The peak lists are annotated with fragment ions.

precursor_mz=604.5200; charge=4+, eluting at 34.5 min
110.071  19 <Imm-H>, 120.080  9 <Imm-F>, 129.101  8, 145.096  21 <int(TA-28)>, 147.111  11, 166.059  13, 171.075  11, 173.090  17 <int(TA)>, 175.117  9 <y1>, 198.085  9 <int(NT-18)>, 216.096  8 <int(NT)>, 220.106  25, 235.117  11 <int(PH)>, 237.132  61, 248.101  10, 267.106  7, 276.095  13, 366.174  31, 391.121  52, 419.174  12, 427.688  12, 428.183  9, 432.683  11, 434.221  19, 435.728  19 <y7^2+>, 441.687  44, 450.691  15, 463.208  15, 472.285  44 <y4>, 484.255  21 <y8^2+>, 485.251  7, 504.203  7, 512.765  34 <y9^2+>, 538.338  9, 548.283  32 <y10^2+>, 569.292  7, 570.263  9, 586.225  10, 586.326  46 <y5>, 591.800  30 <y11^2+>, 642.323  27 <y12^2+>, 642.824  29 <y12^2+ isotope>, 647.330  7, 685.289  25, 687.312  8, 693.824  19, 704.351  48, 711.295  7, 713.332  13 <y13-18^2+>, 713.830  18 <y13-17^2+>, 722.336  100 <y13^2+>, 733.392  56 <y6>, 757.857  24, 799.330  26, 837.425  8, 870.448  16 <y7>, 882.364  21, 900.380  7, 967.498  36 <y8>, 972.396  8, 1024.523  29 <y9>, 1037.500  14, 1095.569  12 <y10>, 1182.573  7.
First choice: [+43.0058]-HEFGDNTAGC[+57.0215]TSAGPHFNPLSR
Confidence: near certain
Mods: carbamylation on the N-terminus and carbamidomethylation on C10; Calculated mass: 2414.0458 Da; Precursor error: +2.1 ppm; Bonds covered: 11 of 21; From protein: Superoxide dismutase [Cu-Zn] (SOD1, P00441); Observed mass: 2414.051 Da

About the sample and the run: In terms of species, the sample is from Homo sapiens. For these spectra the fragmentation method was HCD.